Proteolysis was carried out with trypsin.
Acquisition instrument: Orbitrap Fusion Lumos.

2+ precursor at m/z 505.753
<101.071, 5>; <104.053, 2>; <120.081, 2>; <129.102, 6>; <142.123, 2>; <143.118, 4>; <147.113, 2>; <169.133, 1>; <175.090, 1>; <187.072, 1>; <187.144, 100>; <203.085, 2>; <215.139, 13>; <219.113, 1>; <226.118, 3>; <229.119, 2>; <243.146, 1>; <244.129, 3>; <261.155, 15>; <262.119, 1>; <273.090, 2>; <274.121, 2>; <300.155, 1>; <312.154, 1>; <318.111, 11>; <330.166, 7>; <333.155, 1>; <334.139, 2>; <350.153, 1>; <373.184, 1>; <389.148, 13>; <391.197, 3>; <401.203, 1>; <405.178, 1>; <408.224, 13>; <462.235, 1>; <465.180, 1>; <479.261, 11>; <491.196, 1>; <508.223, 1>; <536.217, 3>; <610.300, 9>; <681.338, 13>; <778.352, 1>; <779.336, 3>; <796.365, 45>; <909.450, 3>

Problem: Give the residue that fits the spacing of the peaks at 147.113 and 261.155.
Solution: Between the peaks lies a gap of 114.042, matching asparagine (N), for which the residue mass is 114.043.

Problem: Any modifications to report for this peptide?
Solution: No modifications to list.

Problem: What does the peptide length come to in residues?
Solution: Number of residues: 9.

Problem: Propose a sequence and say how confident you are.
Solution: TLDAMAFNK [99%]

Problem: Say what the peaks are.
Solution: y1 (147.113); y2 (261.155); y3 (408.224); y4 (479.261); y5 (610.300); y6 (681.338); y7 (796.365); y8 (909.450); b2 (215.139); b3 (330.166); b4 (401.203); y1-H2O (129.102); y2-H2O (243.146); y2-NH3 (244.129); y3-NH3 (391.197); y4-NH3 (462.235); y7-H2O (778.352); y7-NH3 (779.336); b3-H2O (312.154); a2 (187.144); AM-CO internal (175.090); DA internal (187.072); AM internal (203.085); AF internal (219.113); LD internal (229.119); FN internal (262.119); AMA internal (274.121); LDA internal (300.155); DAM internal (318.111); AFN internal (333.155); MAF internal (350.153); DAMA internal (389.148); imm. M (104.053); imm. F (120.081)